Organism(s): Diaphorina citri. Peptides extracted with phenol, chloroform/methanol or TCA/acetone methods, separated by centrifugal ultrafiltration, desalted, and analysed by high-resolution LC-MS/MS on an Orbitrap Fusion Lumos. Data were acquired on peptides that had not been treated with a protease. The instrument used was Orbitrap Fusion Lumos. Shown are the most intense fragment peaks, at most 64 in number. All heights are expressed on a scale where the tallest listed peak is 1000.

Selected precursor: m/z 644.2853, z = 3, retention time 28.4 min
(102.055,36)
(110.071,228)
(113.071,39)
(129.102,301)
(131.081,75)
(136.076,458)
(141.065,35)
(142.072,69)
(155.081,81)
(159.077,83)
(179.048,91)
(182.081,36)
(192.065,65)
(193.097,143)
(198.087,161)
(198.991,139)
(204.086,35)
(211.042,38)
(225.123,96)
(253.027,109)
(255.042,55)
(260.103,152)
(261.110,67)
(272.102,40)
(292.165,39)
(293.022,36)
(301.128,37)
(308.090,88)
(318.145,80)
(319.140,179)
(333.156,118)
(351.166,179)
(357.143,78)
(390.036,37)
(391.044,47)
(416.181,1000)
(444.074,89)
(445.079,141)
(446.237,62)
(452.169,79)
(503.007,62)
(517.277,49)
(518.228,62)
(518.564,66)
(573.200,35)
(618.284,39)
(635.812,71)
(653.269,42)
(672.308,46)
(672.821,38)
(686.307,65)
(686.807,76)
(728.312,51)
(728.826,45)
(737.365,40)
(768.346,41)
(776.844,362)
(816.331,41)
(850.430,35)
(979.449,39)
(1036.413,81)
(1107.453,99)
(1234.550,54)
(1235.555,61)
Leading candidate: GTGYPGYKAGYYNGYHY (0.99)
Mods: none; Formula: C92H115N21O26; Theoretical neutral mass: 1929.8322 Da; Backbone bonds with an ion: 10 of 16; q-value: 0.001; Residues whose order the peaks leave open: G1-T2, G3-Y4, G6-Y7, G10-Y11, N13-Y15
Fragment annotation: 110.071 -> immonium H | 131.081 -> a(2) | 136.076 -> immonium Y | 141.065 -> b(2)-H2O | 159.077 -> b(2) | 182.081 -> y(1) | 198.087 -> b(3)-H2O | 301.128 -> y(2)-H2O | 318.145 -> internal GYP | 319.140 -> y(2) | 446.237 -> internal PGYK | 517.277 -> internal PGYKA | 618.284 -> y(10)^2 | 653.269 -> y(5) | 728.312 -> y(12)^2 | 776.844 -> y(13)^2 | 816.331 -> y(6) | 1036.413 -> y(8) | 1107.453 -> y(9) | 1235.555 -> y(10)